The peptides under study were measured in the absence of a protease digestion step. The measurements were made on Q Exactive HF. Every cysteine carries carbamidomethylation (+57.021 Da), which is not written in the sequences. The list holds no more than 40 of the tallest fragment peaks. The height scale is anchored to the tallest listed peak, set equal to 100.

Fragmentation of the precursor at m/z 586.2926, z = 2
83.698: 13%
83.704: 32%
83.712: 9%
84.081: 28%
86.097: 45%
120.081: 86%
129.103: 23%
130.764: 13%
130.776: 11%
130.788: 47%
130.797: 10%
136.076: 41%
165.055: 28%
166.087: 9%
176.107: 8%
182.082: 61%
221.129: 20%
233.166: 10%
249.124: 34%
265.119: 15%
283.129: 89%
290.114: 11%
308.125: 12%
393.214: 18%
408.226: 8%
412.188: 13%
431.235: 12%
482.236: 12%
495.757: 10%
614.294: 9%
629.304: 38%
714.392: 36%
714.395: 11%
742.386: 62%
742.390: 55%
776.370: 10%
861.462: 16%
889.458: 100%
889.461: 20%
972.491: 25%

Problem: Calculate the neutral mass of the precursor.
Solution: The expression (m/z − 1.00728) × 2 evaluates to 1170.571 Da.

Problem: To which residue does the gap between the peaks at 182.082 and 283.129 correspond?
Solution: The difference is 101.047, which corresponds to threonine (T), residue mass 101.048.

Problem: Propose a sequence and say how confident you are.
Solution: KTDHFIFTY
Confidence: 0.99

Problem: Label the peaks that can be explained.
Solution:
182.08 y1
283.13 y2
482.24 b4
629.30 b5
742.39 b6
889.46 b7
495.76 b8^2
265.12 y2-H2O
412.19 y3-H2O
972.49 b8-H2O
714.40 a6
861.46 a7
221.13 int FT-CO
249.12 int FT
408.23 int FIF
84.08 immonium K-NH3
86.10 immonium L/I
120.08 immonium F
136.08 immonium Y

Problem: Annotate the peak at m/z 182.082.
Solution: m/z 182.082 is labelled y1, which refers to the last residue (Y), charge 1+.

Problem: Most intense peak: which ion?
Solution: The signal at m/z 889.458 is annotated b7: the first 7 residues (KTDHFIF), charge 1+.

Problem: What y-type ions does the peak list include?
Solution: y1 and y2.